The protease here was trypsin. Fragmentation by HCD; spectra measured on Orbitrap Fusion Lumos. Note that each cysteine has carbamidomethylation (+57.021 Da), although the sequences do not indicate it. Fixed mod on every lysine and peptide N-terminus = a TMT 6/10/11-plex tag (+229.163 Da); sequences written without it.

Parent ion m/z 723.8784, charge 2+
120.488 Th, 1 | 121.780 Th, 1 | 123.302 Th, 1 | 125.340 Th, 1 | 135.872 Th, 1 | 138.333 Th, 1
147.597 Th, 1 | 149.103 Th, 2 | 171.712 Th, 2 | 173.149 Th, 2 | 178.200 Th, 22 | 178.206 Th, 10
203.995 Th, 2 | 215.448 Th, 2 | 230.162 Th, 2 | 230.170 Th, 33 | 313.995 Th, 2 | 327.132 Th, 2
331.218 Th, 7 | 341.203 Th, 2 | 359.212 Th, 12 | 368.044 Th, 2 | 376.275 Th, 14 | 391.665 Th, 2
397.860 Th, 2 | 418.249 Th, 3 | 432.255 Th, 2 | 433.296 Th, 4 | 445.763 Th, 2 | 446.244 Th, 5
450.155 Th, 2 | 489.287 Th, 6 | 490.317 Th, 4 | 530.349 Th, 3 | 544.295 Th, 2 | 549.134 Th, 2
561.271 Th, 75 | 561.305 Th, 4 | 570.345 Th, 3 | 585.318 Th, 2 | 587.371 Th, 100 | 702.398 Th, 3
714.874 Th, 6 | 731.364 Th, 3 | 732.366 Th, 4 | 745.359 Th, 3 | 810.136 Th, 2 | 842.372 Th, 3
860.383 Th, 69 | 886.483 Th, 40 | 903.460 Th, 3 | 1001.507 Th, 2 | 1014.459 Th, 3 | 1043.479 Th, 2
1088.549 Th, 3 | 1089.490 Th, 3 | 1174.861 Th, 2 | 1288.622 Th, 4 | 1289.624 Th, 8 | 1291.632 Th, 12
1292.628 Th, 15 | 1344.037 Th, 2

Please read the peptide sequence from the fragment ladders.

With m/z 723.8784 and charge 2+, the precursor has a neutral mass of 1445.742 Da.

The y ladder begins at 19.018 (water plus a proton) and is read from the C-terminus:
y1 376.275: +357.257 = K(+229.16)
y2 490.317: +114.042 = N
y3 587.371: +97.054 = P
y4 702.398: +115.027 = D
y6 886.483: +184.085 = a gap, perhaps P + S
y7 1001.507: +115.024 = D
y8 1088.549: +87.042 = S
The gap from the last y ion to the whole peptide (MH+) is 358.20, which corresponds to E with the terminal +229.16

From a start of one proton (1.007), the b ions read from the N-terminal end:
b1 359.212: +358.205 = E with the terminal +229.16
b2 446.244: +87.032 = S
b3 561.271: +115.027 = D
b5 745.359: +184.088 = a gap, perhaps P + S
b6 860.383: +115.024 = D
The whole peptide (MH+ - H2O) lies 568.36 above the last b ion, matching residues not identified by this step

Reading, N- to C-terminus: ESD<gap 184.088>DPNK (unresolved stretches are given as masses).

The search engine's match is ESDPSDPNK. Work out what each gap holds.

PS weighs 184.085, for the gap of 184.088.
The whole peptide comes to 1445.740 Da, against 1445.742 measured.

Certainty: 99%
Marked peaks: 376.275 [y1], 490.317 [y2], 587.371 [y3], 702.398 [y4], 886.483 [y6], 1001.507 [y7], 1088.549 [y8], 359.212 [b1], 446.244 [b2], 561.271 [b3], 745.359 [b5], 860.383 [b6], 570.345 [y3-NH3], 842.372 [b6-H2O], 331.218 [a1], 418.249 [a2], 714.874 [precursor-H2O 2+], 327.132 [internal DPN], 230.170 [tag ion]